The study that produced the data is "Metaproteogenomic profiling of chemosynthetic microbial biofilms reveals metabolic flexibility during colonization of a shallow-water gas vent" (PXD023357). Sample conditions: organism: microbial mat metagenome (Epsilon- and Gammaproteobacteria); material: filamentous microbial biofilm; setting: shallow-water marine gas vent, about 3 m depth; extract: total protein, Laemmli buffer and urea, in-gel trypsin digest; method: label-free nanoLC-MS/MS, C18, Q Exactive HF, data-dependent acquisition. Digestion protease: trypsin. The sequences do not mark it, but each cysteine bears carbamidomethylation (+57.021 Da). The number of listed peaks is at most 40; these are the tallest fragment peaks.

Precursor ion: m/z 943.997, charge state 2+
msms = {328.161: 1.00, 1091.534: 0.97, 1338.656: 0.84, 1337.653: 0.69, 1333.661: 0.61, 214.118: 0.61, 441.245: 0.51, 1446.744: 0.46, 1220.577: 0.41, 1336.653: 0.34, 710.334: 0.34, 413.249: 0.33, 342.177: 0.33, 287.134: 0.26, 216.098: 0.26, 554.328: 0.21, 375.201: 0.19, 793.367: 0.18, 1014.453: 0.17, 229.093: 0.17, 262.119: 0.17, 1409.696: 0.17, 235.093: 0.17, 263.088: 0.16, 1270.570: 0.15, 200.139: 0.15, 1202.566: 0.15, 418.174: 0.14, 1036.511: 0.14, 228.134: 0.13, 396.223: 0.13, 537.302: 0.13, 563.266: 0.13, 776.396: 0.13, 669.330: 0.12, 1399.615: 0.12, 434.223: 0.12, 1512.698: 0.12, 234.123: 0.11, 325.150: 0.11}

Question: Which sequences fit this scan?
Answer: VNNIIIEPNAVFEGETK
Confidence: very strong

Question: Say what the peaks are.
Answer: y4 = 434.22, y5 = 563.27, y6 = 710.33, y10 = 1091.53, y11 = 1220.58, y12 = 1333.66, y13 = 1446.74, b2 = 214.12, b3 = 328.16, b4 = 441.25, b5 = 554.33, y11-H2O = 1202.57, b5-NH3 = 537.30, a4 = 413.25, internal NI-CO = 200.14, internal NI = 228.13, internal NN = 229.09, internal NNI = 342.18

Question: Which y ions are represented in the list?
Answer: y4, y5, y6, y10, y11, y12 and y13.

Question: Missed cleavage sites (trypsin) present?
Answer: No site was missed.

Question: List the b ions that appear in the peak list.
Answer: b2, b3, b4 and b5.

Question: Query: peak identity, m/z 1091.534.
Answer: m/z 1091.534 is identified as y10, representing the last 10 residues (PNAVFEGETK), charge 1+.